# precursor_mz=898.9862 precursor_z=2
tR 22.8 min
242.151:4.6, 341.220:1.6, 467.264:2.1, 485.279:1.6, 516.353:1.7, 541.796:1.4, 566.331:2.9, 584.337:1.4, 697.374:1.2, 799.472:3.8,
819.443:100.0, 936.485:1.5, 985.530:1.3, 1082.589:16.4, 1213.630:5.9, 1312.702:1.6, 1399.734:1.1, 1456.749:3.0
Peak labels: b3 242.151, b4 341.220, b6-H2O 467.264, b6 485.279, y5 516.353, y11++ 541.796, b7-H2O 566.331, b7 584.337, b8-H2O 697.374, y8 799.472, y10 985.530, y11 1082.589, y12 1213.630, y13 1312.702, y14 1399.734, y15 1456.749
Top candidate: GALVGSVMPGEPADKAGIK
Probability correct: 99%
Close rivals: none
Modified residues: none; Molecular formula: C78H133N21O25S; Theoretical neutral mass: 1795.9502 Da; Precursor error: +4.2 ppm; Bond coverage: 9 of 18; Protein match: Probable periplasmic serine endoprotease DegP-like (DVU_1468, Q72C16); Residues whose order the peaks leave open: G1-L3, G10-E11, P12-D14, K15-K19

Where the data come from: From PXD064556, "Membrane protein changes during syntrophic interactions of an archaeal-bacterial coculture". Species listed for the study: Nitratidesulfovibrio vulgaris str. Hildenborough and Methanococcus maripaludis S2. Sample conditions: material: whole cells; medium: CCMA medium, anaerobic, 37 °C; time: stationary phase. Enzyme: trypsin. Precursors were fragmented using HCD; instrument: Orbitrap Exploris 480.